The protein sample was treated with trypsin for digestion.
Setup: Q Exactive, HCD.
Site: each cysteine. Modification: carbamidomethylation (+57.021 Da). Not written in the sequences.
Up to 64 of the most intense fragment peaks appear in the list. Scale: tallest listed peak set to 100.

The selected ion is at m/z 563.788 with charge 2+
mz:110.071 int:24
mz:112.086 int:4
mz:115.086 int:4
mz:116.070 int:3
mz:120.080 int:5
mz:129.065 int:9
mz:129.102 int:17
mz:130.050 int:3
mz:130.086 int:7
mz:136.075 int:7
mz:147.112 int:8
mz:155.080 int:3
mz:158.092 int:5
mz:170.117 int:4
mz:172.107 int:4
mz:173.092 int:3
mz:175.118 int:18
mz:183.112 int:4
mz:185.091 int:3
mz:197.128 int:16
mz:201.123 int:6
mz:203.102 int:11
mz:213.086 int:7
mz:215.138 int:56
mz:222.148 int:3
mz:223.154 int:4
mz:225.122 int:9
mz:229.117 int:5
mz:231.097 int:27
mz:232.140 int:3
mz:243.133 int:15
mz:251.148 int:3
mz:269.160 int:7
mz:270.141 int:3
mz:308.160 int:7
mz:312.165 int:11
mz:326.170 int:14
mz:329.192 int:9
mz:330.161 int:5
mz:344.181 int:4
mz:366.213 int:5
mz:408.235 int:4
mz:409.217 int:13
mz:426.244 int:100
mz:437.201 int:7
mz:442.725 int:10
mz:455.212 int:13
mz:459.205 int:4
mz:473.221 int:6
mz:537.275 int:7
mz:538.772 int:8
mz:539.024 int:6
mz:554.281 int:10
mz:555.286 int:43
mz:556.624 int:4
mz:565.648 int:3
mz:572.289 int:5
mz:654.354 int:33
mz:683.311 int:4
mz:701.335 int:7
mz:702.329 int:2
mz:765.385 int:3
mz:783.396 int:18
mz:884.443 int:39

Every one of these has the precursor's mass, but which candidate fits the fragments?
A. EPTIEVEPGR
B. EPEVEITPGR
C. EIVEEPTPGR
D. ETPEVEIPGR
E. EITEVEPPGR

Option E.

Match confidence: high
Marked peaks: 112.086 is imm R-NH3; 155.080 is internal-PG; 158.092 is y1-NH3; 175.118 is y1; 201.123 is internal-EV-CO; 203.102 is internal-TE-CO; 213.086 is internal-TE-H2O; 215.138 is a2; 225.122 is b2-H2O; 229.117 is internal-EV; 231.097 is internal-TE; 232.140 is y2; 243.133 is b2; 312.165 is y3-NH3; 326.170 is b3-H2O; 329.192 is y3; 344.181 is b3; 408.235 is y4-H2O; 409.217 is y4-NH3; 426.244 is y4; 442.725 is y8²⁺; 455.212 is b4-H2O; 459.205 is internal-TEVE; 473.221 is b4; 537.275 is y5-H2O; 554.281 is b5-H2O; 555.286 is y5; 572.289 is b5; 654.354 is y6; 701.335 is b6; 765.385 is y7-H2O; 783.396 is y7; 884.443 is y8